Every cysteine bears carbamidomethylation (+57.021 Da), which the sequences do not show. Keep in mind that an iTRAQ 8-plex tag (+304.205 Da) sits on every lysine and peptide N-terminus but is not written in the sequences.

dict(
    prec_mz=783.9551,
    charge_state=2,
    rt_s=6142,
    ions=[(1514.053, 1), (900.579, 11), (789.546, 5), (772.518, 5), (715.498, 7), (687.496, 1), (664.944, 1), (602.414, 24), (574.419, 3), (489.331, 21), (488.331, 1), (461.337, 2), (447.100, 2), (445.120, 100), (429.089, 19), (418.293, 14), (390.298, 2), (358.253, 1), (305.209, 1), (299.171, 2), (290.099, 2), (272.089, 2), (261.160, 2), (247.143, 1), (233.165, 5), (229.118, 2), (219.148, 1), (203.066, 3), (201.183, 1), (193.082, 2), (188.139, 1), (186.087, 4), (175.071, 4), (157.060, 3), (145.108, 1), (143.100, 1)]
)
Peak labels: 602.414 [b3], 489.331 [b2], 418.293 [b1], 900.579 [b6], 715.498 [b4], 772.518 [b5], 175.071 [y2-H2O], 574.419 [a3], 290.099 [y3-H2O], 299.171 [LGQ internal], 390.298 [a1], 193.082 [y2], 461.337 [a2], 687.496 [a4], 305.209 [tag ion]
Likeliest peptide: LALLGQVFLDSS (confident, 99%)
Mods: only the fixed ones; Monoisotopic mass: 1565.8972 Da; Error: -1.0 ppm; Cleavages seen: 7 of 11; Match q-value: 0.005; From protein: alpha-1,2-Mannosidase (Edem2, A6KI53)

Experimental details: Taxon: Rattus rattus. The sample: material: INS-1E insulinoma cells; strain: INS-1E. Proteolysis: trypsin. Data were collected with HCD fragmentation on LTQ Orbitrap Velos.